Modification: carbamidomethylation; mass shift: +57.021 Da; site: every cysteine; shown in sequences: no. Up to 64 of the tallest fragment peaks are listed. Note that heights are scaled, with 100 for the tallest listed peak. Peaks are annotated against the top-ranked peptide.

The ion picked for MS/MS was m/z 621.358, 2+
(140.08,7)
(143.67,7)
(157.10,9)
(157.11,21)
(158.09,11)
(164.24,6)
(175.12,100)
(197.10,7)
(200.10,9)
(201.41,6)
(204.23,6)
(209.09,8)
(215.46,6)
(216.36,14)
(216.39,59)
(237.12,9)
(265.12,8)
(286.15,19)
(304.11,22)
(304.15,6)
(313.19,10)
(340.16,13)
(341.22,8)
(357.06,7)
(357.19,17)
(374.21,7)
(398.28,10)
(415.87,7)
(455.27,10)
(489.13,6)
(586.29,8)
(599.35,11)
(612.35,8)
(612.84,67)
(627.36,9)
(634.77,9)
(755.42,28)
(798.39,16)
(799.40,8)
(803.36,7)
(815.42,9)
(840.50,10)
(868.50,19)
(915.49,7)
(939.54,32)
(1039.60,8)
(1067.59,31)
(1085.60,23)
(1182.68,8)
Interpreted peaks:
mz,ion
175.12,y(1) +R
374.21,y(3) +AQ
1085.60,y(10)
455.27,b(4)
627.36,b(6) +AT
755.42,b(7) +Q
868.50,b(8) +L
939.54,b(9) +A
1067.59,b(10) +Q
157.11,y(1)-H2O
158.09,y(1)-NH3
286.15,y(2)-NH3
357.19,y(3)-NH3
197.10,b(2)-NH3
1039.60,a(10)
612.35,prec-H2O^2+
612.84,prec-NH3^2+
200.10,int(QA)
313.19,int(LQA)
Shortlist: {"RGLQATQLAQR": 0.99}
Modified residues: none; Elemental formula: C51H92N20O16; Backbone bonds with an ion: 7 of 10; Protein: Thiosulfate sulfurtransferase like domain containing 1 (TSTD1, F1MW03); Location: 105-115; Neutral mass: 1240.701 Da; Order not fixed by the main ion series: G2-Q4, A5-T6

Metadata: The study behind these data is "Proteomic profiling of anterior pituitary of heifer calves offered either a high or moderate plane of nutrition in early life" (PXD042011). The sample was obtained from Bos taurus. Frozen pituitary tissue was bead-homogenised and the protein extracted, then digested with the PreOmics iST kit. Label-free LC-MS/MS used an M-Class UPLC coupled to a Q Exactive HF-X in random order. Proteins were quantified with MaxQuant. Proteolytic enzyme: trypsin. Fragmentation technique: HCD.